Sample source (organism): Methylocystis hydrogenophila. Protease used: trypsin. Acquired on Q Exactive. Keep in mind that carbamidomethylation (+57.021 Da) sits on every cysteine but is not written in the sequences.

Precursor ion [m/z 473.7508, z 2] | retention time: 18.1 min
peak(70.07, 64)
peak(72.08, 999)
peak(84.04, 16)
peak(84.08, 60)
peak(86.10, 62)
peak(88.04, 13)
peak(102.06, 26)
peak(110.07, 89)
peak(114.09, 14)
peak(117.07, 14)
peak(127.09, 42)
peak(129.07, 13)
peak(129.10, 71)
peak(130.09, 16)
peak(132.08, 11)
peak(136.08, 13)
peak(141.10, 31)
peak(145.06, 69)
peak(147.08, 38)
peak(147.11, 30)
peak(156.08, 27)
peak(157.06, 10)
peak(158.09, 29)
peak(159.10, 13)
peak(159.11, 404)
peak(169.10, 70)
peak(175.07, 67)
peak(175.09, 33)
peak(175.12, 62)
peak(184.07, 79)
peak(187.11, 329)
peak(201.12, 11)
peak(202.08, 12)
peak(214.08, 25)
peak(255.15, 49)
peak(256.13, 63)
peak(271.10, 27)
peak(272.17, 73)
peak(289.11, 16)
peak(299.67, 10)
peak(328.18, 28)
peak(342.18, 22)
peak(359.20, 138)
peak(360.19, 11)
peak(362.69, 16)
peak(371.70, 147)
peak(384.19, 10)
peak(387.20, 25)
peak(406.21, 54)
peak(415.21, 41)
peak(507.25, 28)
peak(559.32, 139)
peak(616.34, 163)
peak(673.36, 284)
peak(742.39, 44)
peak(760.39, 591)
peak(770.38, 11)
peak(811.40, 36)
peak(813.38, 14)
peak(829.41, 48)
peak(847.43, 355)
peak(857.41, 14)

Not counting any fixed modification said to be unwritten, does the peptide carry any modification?
The answer is no.

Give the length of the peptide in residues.
Peptide length = 10 residues.

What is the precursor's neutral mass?
945.487 Da, i.e. (m/z − 1.00728) × 2.

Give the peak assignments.
- y1 +R, 175.12
- y2 +P, 272.17
- y3 +S, 359.20
- y5 +SL, 559.32
- y6 +G, 616.34
- y7 +G, 673.36
- y8 +S, 760.39
- y9 +S, 847.43
- b2 +VS, 187.11
- y1-NH3, 158.09
- y2-NH3, 255.15
- y3-NH3, 342.18
- y6-H2O^2, 299.67
- y7-H2O^2, 328.18
- y8-H2O, 742.39
- y8-H2O^2, 371.70
- y9-H2O, 829.41
- y9-H2O^2, 415.21
- b2-H2O, 169.10
- b3-H2O, 256.13
- a2, 159.11
- internal SG-CO, 117.07
- internal SG, 145.06
- internal SS-CO, 147.08
- internal SS-H2O, 157.06
- internal SS, 175.07
- internal SGG-H2O, 184.07
- internal SL, 201.12
- internal SGG, 202.08
- internal SSGG, 289.11
- imm. P, 70.07
- imm. V, 72.08
- imm. L/I, 86.10

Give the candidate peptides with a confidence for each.
VSSGGSLSPR
Assignment confidence: confident

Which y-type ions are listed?
y1, y2, y3, y5, y6, y7, y8 and y9.